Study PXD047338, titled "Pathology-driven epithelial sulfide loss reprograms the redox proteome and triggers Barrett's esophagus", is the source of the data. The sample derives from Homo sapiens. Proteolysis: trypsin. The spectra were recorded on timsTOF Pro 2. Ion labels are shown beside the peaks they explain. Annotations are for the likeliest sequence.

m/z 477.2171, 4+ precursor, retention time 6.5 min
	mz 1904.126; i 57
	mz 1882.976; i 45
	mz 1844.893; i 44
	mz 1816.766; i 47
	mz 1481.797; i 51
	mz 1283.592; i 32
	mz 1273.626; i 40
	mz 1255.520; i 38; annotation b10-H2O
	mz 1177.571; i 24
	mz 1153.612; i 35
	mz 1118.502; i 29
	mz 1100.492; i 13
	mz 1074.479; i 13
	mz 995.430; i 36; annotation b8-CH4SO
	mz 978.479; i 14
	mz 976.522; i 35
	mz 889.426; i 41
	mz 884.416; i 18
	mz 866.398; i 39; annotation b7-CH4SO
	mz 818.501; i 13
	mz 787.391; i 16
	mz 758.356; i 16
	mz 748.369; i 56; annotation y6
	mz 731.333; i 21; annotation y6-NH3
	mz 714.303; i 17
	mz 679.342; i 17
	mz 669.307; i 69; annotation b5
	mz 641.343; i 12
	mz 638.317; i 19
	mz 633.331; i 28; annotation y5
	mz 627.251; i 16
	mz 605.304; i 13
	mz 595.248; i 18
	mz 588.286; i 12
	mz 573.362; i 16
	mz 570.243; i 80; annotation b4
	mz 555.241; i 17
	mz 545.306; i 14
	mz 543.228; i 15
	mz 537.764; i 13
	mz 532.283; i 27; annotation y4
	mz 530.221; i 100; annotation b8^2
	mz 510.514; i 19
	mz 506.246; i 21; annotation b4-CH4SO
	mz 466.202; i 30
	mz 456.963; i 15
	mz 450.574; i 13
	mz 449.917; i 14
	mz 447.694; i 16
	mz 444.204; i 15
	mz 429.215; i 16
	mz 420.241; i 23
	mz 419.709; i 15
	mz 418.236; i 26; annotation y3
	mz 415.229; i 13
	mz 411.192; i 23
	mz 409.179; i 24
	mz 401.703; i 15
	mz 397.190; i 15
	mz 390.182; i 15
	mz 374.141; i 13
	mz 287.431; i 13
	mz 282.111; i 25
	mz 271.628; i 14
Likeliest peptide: M[+15.9949]REHVM[+15.9949]NEVDTNKDR (prob. 99%)
Elemental formula: C74H124N26O29S2
Matched intensity: 32%
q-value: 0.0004
Protein: Nucleobindin-2 (NUCB2, P80303)
Protein positions: 297-311
Species: Homo sapiens
Measured neutral mass: 1904.839 Da
Order taken from the database: M1-H4, M6-E8, K13-R15